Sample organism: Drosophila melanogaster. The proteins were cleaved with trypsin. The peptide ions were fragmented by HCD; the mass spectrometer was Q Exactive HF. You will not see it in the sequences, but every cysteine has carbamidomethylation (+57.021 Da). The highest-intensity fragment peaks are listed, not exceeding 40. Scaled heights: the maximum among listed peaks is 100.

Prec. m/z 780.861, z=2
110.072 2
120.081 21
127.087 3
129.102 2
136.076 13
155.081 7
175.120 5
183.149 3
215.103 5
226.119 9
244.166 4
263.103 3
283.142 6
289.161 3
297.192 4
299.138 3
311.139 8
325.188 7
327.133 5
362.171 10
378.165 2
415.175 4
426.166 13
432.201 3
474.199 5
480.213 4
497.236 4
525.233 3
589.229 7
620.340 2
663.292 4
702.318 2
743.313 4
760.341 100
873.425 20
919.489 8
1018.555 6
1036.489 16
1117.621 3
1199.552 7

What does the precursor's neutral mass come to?
Subtract 1.00728 from the m/z and multiply the result by 2: 1559.707 Da.

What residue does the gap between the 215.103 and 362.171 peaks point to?
gap=147.068; residue=phenylalanine (F); residue mass=147.068

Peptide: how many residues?
Residues: 13.

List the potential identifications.
VDFYYLPGSSPCR
Match confidence: confident

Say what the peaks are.
760.341  y7
120.081  Imm-F
873.425  y8
1036.489  y9
426.166  int. DFY
136.076  Imm-Y
362.171  b3
311.139  int. FY
155.081  int. PG
1199.552  y10
589.229  int. DFYY
283.142  int. FY-CO
215.103  b2
175.120  y1
474.199  int. FYY
327.133  int. YY
497.236  a4
743.313  y7-NH3
415.175  y3-NH3
663.292  y6
299.138  int. YY-CO
432.201  y3
127.087  int. PG-CO
525.233  b4
263.103  int. DF
Apparently also in the isolation window: DTPGAVVGEITFQPK [z=2] - y2 244.166, y5 620.340, y8 919.489, y9 1018.555, y10 1117.621